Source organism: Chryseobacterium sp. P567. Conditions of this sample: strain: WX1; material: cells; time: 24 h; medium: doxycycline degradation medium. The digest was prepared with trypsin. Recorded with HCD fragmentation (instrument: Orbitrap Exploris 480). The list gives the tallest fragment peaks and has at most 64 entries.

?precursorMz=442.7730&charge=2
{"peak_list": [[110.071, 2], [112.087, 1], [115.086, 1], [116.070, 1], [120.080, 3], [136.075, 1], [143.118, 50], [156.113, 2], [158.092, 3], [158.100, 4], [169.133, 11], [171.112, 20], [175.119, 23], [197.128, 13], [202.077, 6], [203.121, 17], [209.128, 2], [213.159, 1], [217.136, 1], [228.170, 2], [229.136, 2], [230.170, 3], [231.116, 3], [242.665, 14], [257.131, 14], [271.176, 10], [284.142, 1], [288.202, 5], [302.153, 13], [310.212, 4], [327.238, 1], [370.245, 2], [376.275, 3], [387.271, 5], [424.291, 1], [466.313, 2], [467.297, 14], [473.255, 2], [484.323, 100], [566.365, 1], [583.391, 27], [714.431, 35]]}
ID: GLMVPVLR (99%)
Molecular formula: C40H73N11O9S | Monoisotopic mass: 883.5313 Da | Precursor mass error: +0.1 ppm | Explained intensity: 88% | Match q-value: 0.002 | Residues the ladder does not order: G1-L2
Assigned peaks: 175.119 [y1]; 288.202 [y2]; 387.271 [y3]; 484.323 [y4]; 242.665 [y4(2+)]; 583.391 [y5]; 714.431 [y6]; 171.112 [b2]; 302.153 [b3]; 158.092 [y1-17]; 271.176 [y2-17]; 370.245 [y3-17]; 466.313 [y4-18]; 467.297 [y4-17]; 566.365 [y5-17]; 284.142 [b3-18]; 143.118 [a2]; 169.133 [internal-VP-28]; 197.128 [internal-VP]; 203.121 [internal-MV-28]; 213.159 [internal-VL]; 231.116 [internal-MV]; 310.212 [internal-PVL]; 112.087 [imm R-17]